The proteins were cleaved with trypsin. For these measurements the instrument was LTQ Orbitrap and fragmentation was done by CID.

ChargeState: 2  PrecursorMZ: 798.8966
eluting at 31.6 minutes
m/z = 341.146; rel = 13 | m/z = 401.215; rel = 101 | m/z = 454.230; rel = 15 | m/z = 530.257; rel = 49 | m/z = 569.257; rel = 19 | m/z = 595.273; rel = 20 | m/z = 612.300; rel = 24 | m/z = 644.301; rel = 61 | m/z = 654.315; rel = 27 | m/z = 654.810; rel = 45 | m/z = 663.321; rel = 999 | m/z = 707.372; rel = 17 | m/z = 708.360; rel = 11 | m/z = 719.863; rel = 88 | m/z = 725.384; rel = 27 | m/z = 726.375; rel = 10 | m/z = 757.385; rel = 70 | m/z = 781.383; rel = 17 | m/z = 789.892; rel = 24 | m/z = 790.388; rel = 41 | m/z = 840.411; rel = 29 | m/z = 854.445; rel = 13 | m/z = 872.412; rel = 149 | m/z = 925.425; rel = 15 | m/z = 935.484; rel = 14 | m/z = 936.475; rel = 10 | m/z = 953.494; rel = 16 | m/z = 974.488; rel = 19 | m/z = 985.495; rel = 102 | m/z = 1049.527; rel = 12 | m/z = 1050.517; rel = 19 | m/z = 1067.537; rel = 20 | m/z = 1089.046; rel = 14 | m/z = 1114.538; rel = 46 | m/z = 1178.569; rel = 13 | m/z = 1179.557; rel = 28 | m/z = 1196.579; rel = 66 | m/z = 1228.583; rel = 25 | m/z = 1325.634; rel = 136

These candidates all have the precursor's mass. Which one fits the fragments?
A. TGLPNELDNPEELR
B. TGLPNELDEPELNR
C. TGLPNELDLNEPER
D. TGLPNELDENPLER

Answer: C, TGLPNELDLNEPER. Totals of matched b and y ions: 11 for A, 11 for B, 17 for C and 11 for D.

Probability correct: 99%
Peaks accounted for: 401.22 is y3, 530.26 is y4, 644.30 is y5, 757.39 is y6, 872.41 is y7, 985.50 is y8, 1114.54 is y9, 1228.58 is y10, 1325.63 is y11, 663.32 is y11++, 719.86 is y12++, 612.30 is b6, 725.38 is b7, 840.41 is b8, 953.49 is b9, 1067.54 is b10, 1196.58 is b11, 654.32 is y11-H2O++, 654.81 is y11-NH3++, 595.27 is b6-NH3, 707.37 is b7-H2O, 708.36 is b7-NH3, 935.48 is b9-H2O, 936.48 is b9-NH3, 1049.53 is b10-H2O, 1050.52 is b10-NH3, 1178.57 is b11-H2O, 1179.56 is b11-NH3, 789.89 is precursor-H2O++, 790.39 is precursor-NH3++, 341.15 is int. PNE, 454.23 is int. LPNE, 569.26 is int. PNELD